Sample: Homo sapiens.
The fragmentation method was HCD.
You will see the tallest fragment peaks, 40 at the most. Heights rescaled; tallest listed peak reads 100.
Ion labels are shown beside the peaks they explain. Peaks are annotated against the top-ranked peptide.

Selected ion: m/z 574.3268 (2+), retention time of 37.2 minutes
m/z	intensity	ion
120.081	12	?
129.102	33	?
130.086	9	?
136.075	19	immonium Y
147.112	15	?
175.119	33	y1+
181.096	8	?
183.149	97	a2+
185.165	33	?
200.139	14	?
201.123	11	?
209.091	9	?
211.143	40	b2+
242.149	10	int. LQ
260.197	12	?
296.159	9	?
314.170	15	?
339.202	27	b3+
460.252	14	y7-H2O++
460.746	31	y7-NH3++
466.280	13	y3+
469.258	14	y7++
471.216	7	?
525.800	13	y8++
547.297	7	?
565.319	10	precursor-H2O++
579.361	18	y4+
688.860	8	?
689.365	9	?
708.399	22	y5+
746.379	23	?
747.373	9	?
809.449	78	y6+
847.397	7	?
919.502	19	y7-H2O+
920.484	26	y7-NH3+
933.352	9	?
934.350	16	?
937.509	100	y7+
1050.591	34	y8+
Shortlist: {"PLQTELYKR": "99%"}
Molecular formula: C52H86N14O15
Precursor error: -0.6 ppm
Source protein: DNA repair and recombination protein RAD54-like (RAD54L, Q92698)
Residues: 418-426
Order not shown by the fragments: Y7-K8